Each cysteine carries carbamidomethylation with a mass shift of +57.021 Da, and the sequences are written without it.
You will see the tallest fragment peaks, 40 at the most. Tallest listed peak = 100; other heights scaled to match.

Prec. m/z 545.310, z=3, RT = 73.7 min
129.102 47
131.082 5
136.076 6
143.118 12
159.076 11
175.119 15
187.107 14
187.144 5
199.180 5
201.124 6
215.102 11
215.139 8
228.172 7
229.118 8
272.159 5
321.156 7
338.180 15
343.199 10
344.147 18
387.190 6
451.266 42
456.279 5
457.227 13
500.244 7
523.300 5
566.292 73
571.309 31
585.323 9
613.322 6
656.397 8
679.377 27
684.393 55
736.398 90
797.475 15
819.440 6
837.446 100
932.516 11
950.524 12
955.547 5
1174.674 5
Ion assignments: y1+ +R at 175.119, y2+ +Y at 338.180, y3+ +L at 451.266, y4+ +D at 566.292, y5+ +L at 679.377, y6+ +G at 736.398, y7+ +T at 837.446, y8+ +L at 950.524, b2+ +VK at 228.172, b3+ +D at 343.199, b5+ +VE at 571.309, b6+ +I at 684.393, b7+ +L at 797.475, b9+ +TG at 955.547, y2-NH3+ at 321.156, y7-H2O+ at 819.440, y8-H2O+ at 932.516, y9-H2O++ at 523.300, a6+ at 656.397, int TG-CO at 131.082, int TG at 159.076, int DV-CO at 187.107, int LT-CO at 187.144, int VE-CO at 201.124, int DV at 215.102, int LT at 215.139, int VE at 229.118, int LTG at 272.159, int DVE at 344.147, int TGLD at 387.190, int DVEI at 457.227, Imm-Y at 136.076
Match: VKDVEILTGLDLYR (0.98)
Monoisotopic mass: 1632.9087 Da
Precursor neutral mass: 1632.908 Da

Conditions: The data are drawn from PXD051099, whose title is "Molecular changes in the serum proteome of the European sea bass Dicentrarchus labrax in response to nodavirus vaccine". The sample material stems from Dicentrarchus labrax. Conditions of this sample: material: blood serum. Cleaved with trypsin. Spectrometer: Orbitrap Exploris 480.